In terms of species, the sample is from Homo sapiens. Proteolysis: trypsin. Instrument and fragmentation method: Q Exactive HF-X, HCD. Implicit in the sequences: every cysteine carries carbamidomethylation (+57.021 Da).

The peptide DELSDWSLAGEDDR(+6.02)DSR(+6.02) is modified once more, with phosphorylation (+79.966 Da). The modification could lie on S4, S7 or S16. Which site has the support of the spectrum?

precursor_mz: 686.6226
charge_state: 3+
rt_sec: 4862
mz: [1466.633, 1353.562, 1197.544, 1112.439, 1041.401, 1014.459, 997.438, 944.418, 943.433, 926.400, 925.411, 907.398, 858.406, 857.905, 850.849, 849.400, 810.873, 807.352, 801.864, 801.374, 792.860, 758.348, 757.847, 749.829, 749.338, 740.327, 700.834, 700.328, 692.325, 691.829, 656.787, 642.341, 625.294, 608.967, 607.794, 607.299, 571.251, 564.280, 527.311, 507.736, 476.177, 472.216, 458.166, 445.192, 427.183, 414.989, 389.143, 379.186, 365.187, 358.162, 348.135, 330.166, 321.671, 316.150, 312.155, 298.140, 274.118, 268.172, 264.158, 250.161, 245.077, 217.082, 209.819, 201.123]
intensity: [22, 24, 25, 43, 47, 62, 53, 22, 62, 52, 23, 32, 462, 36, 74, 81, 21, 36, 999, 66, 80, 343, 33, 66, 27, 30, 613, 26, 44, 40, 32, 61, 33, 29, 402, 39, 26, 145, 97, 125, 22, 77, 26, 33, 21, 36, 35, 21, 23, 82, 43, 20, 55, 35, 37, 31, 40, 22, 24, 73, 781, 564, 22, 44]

Site: S16. Peptide: DELSDWSLAGEDDR(+6.02)DS(+79.97)R(+6.02). Putting the modification on S16 matches y2 at 348.135, y8 at 1041.401 and y9 at 1112.439; putting it on S7 does not. The assignment to S16 agrees with y12 2+ at 749.829, y8 at 1041.401 and y9 at 1112.439, while the assignment to S4 does not.

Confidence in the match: very high, 99%
Explained peaks:
ion	m/z
y14-H3PO4 2+	801.864
b2	245.077
y12-H3PO4 2+	700.834
a2	217.082
y15-H3PO4 2+	858.406
y11-H3PO4 2+	607.794
y13-H3PO4 2+	758.348
y10-H3PO4 2+	564.280
y9-H3PO4 2+	507.736
y4-H3PO4	527.311
b3	358.162
y8-H3PO4 2+	472.216
y14 2+	850.849
y2-H3PO4	250.161
y12 2+	749.829
y9-H3PO4	1014.459
y8-H3PO4	943.433
y5-H3PO4	642.341
y5-H3PO4 2+	321.671
y8	1041.401
internal LS	201.123
y9	1112.439
y2	348.135
internal WS	274.118
internal SDW	389.143
internal LSD	316.150
b4	445.192
y4	625.294
y15 2+	907.398
y11 2+	656.787
internal LSD-H2O	298.140
y5	740.327
y4-H3PO4 2+	264.158
y3-H3PO4	365.187
internal SDWS	476.177
b4-H2O	427.183
y6-H3PO4 2+	379.186
a3	330.166